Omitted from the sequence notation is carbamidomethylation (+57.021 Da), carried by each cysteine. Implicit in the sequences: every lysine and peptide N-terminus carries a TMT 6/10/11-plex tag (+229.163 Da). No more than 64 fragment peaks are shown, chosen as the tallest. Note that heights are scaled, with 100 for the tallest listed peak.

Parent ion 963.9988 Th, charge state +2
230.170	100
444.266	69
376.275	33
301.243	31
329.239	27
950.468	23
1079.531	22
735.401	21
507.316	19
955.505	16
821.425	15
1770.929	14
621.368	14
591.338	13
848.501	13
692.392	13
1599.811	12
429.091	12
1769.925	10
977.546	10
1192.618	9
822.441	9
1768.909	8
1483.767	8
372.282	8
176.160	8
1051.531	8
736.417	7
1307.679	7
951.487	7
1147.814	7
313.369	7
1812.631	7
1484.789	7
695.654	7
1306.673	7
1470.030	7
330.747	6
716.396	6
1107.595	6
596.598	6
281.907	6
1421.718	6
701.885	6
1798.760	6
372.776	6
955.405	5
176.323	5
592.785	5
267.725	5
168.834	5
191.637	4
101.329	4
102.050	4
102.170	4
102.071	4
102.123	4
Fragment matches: y1 +K = 376.275 | y2 +M = 507.316 | y3 +N = 621.368 | y4 +N = 735.401 | b1 +V = 329.239 | b2 +D = 444.266 | b3 +F = 591.338 | b4 +T = 692.392 | b5 +E = 821.425 | b6 +E = 950.468 | a1 = 301.243 | whole tag = 230.170
Sequences that fit:
1) VDFTEEEINNMK	99%
Modifications: only the fixed ones
Theoretical neutral mass: 1925.9810 Da
Precursor mass error: +1.0 ppm
Bonds covered: 10 of 11
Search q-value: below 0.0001
Protein match: IQ motif containing GTPase activating protein 1 (Iqgap1, A0A8I6AJK7)
Residues: 294-305
Organism: Rattus norvegicus

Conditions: Organism(s): Rattus norvegicus. Protein cleavage by trypsin. Acquired on LTQ Orbitrap Elite.